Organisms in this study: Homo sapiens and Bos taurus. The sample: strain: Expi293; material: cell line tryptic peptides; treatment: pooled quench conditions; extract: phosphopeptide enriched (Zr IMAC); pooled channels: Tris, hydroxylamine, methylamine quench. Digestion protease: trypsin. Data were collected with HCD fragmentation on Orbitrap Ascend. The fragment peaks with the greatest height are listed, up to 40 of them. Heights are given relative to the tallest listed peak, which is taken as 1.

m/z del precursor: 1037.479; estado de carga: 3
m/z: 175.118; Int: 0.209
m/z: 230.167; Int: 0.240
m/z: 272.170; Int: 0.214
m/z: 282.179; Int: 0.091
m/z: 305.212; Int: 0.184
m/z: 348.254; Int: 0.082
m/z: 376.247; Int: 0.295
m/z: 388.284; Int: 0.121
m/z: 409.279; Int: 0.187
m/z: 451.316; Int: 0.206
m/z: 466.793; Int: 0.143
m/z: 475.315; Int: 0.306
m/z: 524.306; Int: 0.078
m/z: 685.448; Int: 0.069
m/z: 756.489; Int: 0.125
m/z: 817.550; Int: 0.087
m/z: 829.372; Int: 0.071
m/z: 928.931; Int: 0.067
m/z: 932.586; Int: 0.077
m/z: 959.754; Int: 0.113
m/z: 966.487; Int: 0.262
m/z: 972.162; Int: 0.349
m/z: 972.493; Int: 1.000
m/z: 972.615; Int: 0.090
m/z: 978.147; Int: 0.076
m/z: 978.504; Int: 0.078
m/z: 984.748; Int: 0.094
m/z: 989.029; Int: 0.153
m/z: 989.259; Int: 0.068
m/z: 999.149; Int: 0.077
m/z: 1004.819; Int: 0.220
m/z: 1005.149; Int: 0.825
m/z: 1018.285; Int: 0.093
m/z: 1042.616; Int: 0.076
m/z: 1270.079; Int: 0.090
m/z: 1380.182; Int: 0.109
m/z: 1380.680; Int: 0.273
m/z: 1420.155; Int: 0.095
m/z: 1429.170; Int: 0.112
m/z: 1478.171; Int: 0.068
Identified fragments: 175.118 (y1); 272.170 (y2); 282.179 (internal PIA); 305.212 (intact tag); 348.254 (a1); 376.247 (b1); 409.279 (y4(2+)); 466.793 (y5(2+)); 475.315 (b2); 524.306 (y6(2+)); 685.448 (b4); 756.489 (b5); 817.550 (y4); 932.586 (y5); 1004.819 (p-H3PO4(3+))
Proposed peptide: (tmtpro)-AVPIAVADEGES(ph)ES(ph)EDDDLK(tmtpro)PR [highly likely, 90%]
Formula: C113[13C]14H208N28[15N]4O53P2; Explained intensity: 33%; Observed mass: 3109.415 Da; Order not shown by the fragments: P3-I4, V6-D16, L19-K20